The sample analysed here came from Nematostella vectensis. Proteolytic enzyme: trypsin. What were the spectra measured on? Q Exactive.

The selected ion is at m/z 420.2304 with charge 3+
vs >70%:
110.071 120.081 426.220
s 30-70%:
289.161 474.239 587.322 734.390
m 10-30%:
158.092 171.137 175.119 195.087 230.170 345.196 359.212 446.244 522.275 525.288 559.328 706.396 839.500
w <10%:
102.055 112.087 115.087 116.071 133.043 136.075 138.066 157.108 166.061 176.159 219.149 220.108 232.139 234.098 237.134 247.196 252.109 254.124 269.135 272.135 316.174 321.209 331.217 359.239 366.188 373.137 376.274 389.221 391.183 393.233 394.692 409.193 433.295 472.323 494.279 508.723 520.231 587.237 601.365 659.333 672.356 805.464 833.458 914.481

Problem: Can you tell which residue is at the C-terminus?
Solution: The residue is arginine (R).

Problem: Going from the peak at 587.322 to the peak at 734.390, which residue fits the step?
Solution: Observed 147.068, residue mass 147.068, matched to phenylalanine (F).

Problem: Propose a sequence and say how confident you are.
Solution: [TMT6plex]-DELFVHGGR
Posterior probability: 99%

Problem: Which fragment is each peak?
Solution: [(102.055, "imm. E"), (110.071, "imm. H"), (112.087, "imm. R-NH3"), (120.081, "imm. F"), (157.108, "y1-H2O"), (158.092, "y1-NH3"), (175.119, "y1"), (195.087, "int HG"), (230.170, "intact tag"), (232.139, "y2"), (237.134, "int VH"), (252.109, "int HGG"), (272.135, "y3-NH3"), (289.161, "y3"), (345.196, "b1"), (409.193, "y4-NH3"), (426.220, "y4"), (446.244, "a2"), (474.239, "b2"), (525.288, "y5"), (559.328, "a3"), (587.322, "b3"), (672.356, "y6"), (706.396, "a4"), (734.390, "b4"), (805.464, "a5"), (833.458, "b5"), (914.481, "y8")]

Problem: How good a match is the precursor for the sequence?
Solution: The mass error is +2.0 ppm, as the calculated m/z is 420.2296.

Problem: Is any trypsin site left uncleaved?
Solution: None present.